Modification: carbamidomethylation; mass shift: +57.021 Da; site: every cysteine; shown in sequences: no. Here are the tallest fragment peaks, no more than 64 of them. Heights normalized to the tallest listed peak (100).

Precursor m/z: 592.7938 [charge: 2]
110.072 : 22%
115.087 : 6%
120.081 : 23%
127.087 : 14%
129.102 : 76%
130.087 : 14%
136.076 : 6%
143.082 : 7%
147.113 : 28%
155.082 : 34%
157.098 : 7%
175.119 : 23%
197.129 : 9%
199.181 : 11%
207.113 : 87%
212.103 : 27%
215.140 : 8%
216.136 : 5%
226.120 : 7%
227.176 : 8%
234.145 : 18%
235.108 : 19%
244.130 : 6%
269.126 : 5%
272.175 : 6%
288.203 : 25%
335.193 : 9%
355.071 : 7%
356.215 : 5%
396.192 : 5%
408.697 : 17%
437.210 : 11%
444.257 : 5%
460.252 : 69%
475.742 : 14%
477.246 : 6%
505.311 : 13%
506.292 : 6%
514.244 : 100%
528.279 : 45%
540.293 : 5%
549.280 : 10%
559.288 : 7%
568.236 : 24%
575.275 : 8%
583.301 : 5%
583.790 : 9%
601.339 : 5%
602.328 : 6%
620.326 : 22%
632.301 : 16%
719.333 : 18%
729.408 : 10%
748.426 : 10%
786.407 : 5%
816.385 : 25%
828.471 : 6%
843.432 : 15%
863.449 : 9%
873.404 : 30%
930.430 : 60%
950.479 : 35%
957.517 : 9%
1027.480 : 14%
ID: SFSDKN[Deamidated]GLTSK
Estimated confidence: 0.85
Molecular formula: C50H81N13O20
Backbone bonds with an ion: 8 of 10
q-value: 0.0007
Source protein: Galanin peptides (GAL, P22466)
Protein positions: 53-63
Stretches of unproven order: N6-L8
Assignments: y1 (147.113), y2 (234.145), y3 (335.193), y6 (620.326), y7 (748.426), y8 (863.449), y9 (950.479), y9^2 (475.742), y10^2 (549.280), b2 (235.108), y1-H2O (129.102), y1-NH3 (130.087), y2-H2O (216.136), a2 (207.113), parent-H2O^2 (583.790), Imm-F (120.081)

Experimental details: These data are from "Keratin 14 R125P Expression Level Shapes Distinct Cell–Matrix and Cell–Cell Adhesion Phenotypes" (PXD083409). The sample was prepared from Homo sapiens. Sample details: material: integrin adhesion complexes from keratinocytes; time: 72 h culture; extract: DTBP-crosslinked integrin adhesion complex isolation, in-gel trypsin digestion. The sample was digested using trypsin. Run on Q Exactive HF.